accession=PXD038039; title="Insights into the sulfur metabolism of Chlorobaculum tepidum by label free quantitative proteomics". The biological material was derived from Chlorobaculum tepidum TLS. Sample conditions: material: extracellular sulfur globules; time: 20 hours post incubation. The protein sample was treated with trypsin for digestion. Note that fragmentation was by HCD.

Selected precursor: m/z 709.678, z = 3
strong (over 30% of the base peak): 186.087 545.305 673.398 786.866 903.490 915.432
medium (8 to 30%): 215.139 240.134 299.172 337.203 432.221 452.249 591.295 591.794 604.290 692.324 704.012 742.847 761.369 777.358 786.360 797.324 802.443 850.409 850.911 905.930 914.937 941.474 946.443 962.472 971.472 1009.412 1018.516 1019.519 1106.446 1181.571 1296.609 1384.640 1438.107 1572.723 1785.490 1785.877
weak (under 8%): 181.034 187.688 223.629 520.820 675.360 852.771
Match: GQIEKSTSDYDTEKLQER (99%)
Cleavages seen: 14 of 17 | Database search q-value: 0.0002 | Protein match: Chaperonin GroEL (groEL, Q8KF02) | Residues: 351-368 | Taxon: Chlorobaculum tepidum | Neutral mass: 2126.012 Da | Order not fixed by the main ion series: G1-Q2, Q16-R18
Interpreted peaks:
b2+ 186.09
y4+ 545.31
y7+ 903.49
y13++ 13C 786.87
y15++ 13C 915.43
y5+ 673.40
y6+ 802.44
y14++ 13C 850.91
y13++ 786.36
y14++ 850.41
y9+ 1181.57
y16++ 971.47
b3+ 299.17
y3+ 432.22
y15-H2O++ 905.93
y15++ 914.94
y7++ 452.25
y8+ 13C 1019.52
y8+ 1018.52
y9++ 591.30
y5++ 337.20
y13-H2O++ 777.36
y12++ 742.85
b9+ 946.44
y11++ 692.32
y16-H2O++ 962.47
y10+ 1296.61